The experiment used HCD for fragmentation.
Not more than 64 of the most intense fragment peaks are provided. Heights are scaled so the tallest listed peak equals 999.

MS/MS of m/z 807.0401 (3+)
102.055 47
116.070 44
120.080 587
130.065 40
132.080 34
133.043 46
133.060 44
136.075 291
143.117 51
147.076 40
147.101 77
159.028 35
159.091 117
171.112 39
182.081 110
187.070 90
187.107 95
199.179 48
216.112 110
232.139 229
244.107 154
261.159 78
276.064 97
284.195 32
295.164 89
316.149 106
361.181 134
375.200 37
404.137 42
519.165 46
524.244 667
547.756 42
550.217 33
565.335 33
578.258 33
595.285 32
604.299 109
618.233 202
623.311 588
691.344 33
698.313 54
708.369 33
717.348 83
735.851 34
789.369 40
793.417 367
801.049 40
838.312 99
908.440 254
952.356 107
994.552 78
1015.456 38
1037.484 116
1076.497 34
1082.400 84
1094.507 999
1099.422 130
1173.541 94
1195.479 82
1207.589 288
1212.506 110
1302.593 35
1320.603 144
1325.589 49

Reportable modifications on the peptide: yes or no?
Yes, this peptide carries carbamidomethylation on C3.

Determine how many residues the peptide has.
It has 21 residues.

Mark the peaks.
[(232.139, "y(2) +GR"), (361.181, "y(3) +E"), (524.244, "y(4) +Y"), (623.311, "y(5) +V"), (793.417, "y(7) +GL"), (908.440, "y(8) +D"), (1037.484, "y(9) +E"), (1094.507, "y(10) +G"), (547.756, "y(10)++"), (1207.589, "y(11) +I"), (604.299, "y(11)++"), (244.107, "b(2) +GW"), (404.137, "b(3) +C(+57.02)"), (519.165, "b(4) +D"), (618.233, "b(5) +V"), (838.312, "b(7) +GY"), (952.356, "b(8) +N"), (1099.422, "b(9) +F"), (1212.506, "b(10) +L"), (1325.589, "b(11) +I"), (1076.497, "y(10)-H2O"), (1082.400, "b(9)-NH3"), (1195.479, "b(10)-NH3"), (216.112, "a(2)"), (143.117, "internal-IG-CO"), (171.112, "internal-IG"), (187.070, "internal-GE"), (261.159, "internal-FL"), (276.064, "internal-C(+57.02)D"), (284.195, "internal-LIG"), (375.200, "internal-NFL"), (102.055, "imm(E)"), (120.080, "imm(F)"), (133.043, "imm(C(cam))"), (136.075, "imm(Y)"), (159.091, "imm(W)")]

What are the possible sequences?
* GWC(+57.02)DVGYNFLIGEDGLVYEGR (99%)

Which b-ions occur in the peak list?
b2, b3, b4, b5, b7, b8, b9, b10 and b11.